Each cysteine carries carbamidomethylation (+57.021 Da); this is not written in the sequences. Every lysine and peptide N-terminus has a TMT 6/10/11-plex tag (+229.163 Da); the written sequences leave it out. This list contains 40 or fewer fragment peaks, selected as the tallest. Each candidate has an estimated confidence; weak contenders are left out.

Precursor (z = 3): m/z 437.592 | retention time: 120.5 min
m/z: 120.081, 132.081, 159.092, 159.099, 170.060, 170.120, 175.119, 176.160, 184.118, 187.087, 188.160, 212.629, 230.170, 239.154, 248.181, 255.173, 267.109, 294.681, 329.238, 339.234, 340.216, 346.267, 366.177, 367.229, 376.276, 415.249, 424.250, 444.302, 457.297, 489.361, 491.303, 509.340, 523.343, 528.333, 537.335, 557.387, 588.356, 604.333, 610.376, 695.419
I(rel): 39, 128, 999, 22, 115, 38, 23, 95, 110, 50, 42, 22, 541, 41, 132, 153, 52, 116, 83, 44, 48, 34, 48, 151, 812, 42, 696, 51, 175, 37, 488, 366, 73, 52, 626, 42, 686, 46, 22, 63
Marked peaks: {"y1": 376.276, "y2": 491.303, "y3": 588.356, "y3^2+": 294.681, "b1": 367.229, "b1^2+": 184.118, "b2": 424.250, "b2^2+": 212.629, "b3": 537.335, "a1": 339.234, "a3": 509.340, "imm W": 159.092, "intact tag": 230.170}
Top hit: HGLWPDK
Match confidence: probable, 95%
Modified residues: only the fixed ones; Molecular formula: C56[13C]8H97N13[15N]2O14; Calculated monoisotopic mass: 1309.7549 Da; Cleavages seen: 6 of 6; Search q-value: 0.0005; Measured neutral mass: 1309.754 Da; Peptide ends: one end was not made by the enzyme

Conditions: The sample was taken from Homo sapiens. Sample details: material: lung tissue; clinical group: never-smoker lung adenocarcinoma without EGFR or ALK alteration; extract: tryptic peptides, high-pH reversed-phase fraction, global proteome; fraction: 13. Proteolysis was carried out with trypsin. The measurements used Q Exactive as the mass spectrometer and HCD for fragmentation.